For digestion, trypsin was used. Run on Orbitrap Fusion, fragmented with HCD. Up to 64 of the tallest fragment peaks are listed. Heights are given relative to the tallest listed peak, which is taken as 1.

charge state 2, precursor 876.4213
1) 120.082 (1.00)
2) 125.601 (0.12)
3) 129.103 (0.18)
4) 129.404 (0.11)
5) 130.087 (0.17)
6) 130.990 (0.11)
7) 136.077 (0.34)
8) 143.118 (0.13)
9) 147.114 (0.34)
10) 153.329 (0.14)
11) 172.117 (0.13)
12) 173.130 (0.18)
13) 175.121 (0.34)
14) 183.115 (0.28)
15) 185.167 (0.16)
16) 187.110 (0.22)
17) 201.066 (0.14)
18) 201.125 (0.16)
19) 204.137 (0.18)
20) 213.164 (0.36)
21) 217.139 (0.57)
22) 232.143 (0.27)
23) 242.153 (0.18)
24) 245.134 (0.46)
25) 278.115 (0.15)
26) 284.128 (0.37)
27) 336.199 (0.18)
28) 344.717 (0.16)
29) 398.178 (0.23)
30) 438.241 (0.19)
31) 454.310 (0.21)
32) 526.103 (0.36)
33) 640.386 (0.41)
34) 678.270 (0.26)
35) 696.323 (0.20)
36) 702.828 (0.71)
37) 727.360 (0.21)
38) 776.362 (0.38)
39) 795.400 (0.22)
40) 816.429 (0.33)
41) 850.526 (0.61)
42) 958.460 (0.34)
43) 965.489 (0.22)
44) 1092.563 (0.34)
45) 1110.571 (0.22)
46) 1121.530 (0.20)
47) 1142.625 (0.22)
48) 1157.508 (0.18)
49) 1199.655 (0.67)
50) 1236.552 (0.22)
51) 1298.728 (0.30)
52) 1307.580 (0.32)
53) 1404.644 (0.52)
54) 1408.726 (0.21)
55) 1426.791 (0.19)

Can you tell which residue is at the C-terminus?
Lysine, symbol K.

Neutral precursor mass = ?
The calculation (m/z − 1.00728) × 2 returns 1750.828 Da.

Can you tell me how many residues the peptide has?
A total of 15 residues.

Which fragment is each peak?
147.114 [y1]; 204.137 [y2]; 438.241 [y4]; 696.323 [y6]; 795.400 [y7]; 958.460 [y8]; 1121.530 [y9]; 1236.552 [y10]; 1307.580 [y11]; 1404.644 [y12]; 702.828 [y12²⁺]; 776.362 [y13²⁺]; 201.125 [b2]; 129.103 [y1-H2O]; 130.087 [y1-NH3]; 187.110 [y2-NH3]; 183.115 [b2-H2O]; 173.130 [a2]; 284.128 [internal PAD]; 120.082 [imm F]; 136.077 [imm Y]

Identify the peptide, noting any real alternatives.
VTFPADYYVEEYAGK
Probability correct: 0.99

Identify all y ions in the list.
y1, y2, y4, y6, y7, y8, y9, y10, y11, y12 and y13.

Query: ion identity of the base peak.
Assignment for m/z 120.082: imm F, i.e. the immonium ion of phenylalanine.